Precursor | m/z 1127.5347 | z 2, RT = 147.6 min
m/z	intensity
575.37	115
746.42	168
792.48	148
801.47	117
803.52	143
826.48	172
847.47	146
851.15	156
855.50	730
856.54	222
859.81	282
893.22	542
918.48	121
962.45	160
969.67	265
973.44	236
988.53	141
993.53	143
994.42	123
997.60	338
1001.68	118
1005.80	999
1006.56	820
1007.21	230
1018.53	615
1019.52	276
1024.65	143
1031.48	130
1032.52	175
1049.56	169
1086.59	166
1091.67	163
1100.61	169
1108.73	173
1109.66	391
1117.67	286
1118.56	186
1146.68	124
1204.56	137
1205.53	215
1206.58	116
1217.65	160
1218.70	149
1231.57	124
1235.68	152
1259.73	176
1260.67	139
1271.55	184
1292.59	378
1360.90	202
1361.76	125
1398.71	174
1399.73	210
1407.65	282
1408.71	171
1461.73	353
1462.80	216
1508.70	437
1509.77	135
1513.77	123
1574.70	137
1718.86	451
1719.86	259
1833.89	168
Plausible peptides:
- FIC(+57.02)DPLTDSSLSDLDTIVDK (very likely)
Mods: carbamidomethylation on C3
Theoretical neutral mass: 2253.0722 Da
Precursor mass error: -7.7 ppm
Explained intensity: 29%
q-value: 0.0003
Protein's organism: Magallana gigas
Stretches of unproven order: F1-I2, P5-L6, S10-S12, L14-D15, T16-K20
Explained peaks:
| m/z | ion |
|---|---|
| 575.37 | y5 |
| 746.42 | b6 |
| 803.52 | y7 |
| 847.47 | b7 |
| 918.48 | y8 |
| 962.45 | b8 |
| 988.53 | y9-NH3 or y18-H2O^2 |
| 997.60 | y18^2 |
| 1031.48 | b9-H2O |
| 1049.56 | b9 |
| 1205.53 | y11 |
| 1206.58 | y11 13C |
| 1231.57 | b11-H2O |
| 1292.59 | y12 |
| 1407.65 | y13 |
| 1408.71 | y13 13C |
| 1508.70 | y14 |
| 1509.77 | y14 13C |
| 1718.86 | y16 |
| 1719.86 | y16 13C |
| 1833.89 | y17 |

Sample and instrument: Sample origin: Magallana gigas. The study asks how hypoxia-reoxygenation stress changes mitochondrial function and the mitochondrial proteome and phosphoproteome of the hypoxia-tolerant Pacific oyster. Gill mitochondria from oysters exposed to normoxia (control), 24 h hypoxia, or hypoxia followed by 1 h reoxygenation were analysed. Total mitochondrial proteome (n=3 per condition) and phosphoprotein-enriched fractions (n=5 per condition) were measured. Proteolysis: trypsin. These are CID spectra. Fragment m/z values are accurate only to about 0.5.